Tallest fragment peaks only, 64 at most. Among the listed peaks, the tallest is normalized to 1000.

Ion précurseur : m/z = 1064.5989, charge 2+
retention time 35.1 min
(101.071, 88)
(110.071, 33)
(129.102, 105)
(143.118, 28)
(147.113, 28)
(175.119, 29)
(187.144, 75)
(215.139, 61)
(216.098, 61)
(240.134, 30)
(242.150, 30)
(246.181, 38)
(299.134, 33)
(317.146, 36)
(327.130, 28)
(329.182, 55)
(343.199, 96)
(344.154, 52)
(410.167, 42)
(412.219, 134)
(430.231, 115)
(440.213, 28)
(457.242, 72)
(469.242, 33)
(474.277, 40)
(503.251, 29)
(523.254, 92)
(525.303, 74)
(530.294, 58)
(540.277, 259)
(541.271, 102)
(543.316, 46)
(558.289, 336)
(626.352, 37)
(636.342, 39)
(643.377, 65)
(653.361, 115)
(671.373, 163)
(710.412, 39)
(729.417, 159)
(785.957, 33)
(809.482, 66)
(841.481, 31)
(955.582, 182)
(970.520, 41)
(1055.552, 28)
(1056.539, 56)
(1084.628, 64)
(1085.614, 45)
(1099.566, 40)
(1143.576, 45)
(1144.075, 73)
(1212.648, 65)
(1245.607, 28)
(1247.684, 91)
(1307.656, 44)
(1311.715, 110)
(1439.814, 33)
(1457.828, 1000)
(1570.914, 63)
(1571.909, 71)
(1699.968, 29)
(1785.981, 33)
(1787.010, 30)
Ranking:
- TLQSGAIPIYEPKLEELVK (firm)
Mods: none
Monoisotopic mass: 2127.1827 Da
Precursor mass error: +0.2 ppm
Precursor neutral mass: 2127.183 Da
Marked peaks:
(101.071, 88) = imm. Q
(110.071, 33) = unassigned
(129.102, 105) = y1-18
(143.118, 28) = unassigned
(147.113, 28) = y1
(175.119, 29) = unassigned
(187.144, 75) = a2
(215.139, 61) = b2
(216.098, 61) = int. QS
(240.134, 30) = unassigned
(242.150, 30) = int. LQ
(246.181, 38) = y2
(299.134, 33) = unassigned
(317.146, 36) = unassigned
(327.130, 28) = unassigned
(329.182, 55) = int. LQS
(343.199, 96) = b3
(344.154, 52) = int. QSGA
(410.167, 42) = unassigned
(412.219, 134) = b4-18
(430.231, 115) = b4
(440.213, 28) = unassigned
(457.242, 72) = unassigned
(469.242, 33) = b5-18
(474.277, 40) = unassigned
(503.251, 29) = int. PIYE
(523.254, 92) = unassigned
(525.303, 74) = unassigned
(530.294, 58) = a6
(540.277, 259) = b6-18
(541.271, 102) = unassigned
(543.316, 46) = unassigned
(558.289, 336) = b6
(626.352, 37) = unassigned
(636.342, 39) = unassigned
(643.377, 65) = a7
(653.361, 115) = b7-18
(671.373, 163) = b7
(710.412, 39) = int. PKLEEL
(729.417, 159) = y12(2+)
(785.957, 33) = y13(2+)
(809.482, 66) = unassigned
(841.481, 31) = y15-17(2+)
(955.582, 182) = y8
(970.520, 41) = unassigned
(1055.552, 28) = unassigned
(1056.539, 56) = unassigned
(1084.628, 64) = y9
(1085.614, 45) = unassigned
(1099.566, 40) = unassigned
(1143.576, 45) = unassigned
(1144.075, 73) = unassigned
(1212.648, 65) = unassigned
(1245.607, 28) = unassigned
(1247.684, 91) = y10
(1307.656, 44) = unassigned
(1311.715, 110) = unassigned
(1439.814, 33) = y12-18
(1457.828, 1000) = y12
(1570.914, 63) = y13
(1571.909, 71) = y13 13C
(1699.968, 29) = unassigned
(1785.981, 33) = y16
(1787.010, 30) = unassigned

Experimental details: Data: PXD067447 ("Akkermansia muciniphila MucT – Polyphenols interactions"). Organism of origin: Akkermansia muciniphila ATCC BAA-835. Experimental condition: strain: MucT (ATCC BAA-835); material: cells; medium: basal medium; treatment: vehicle control; time: 21 h. Protein cleavage by trypsin. Tandem mass spectra were obtained on Orbitrap Exploris 480 by means of HCD fragmentation.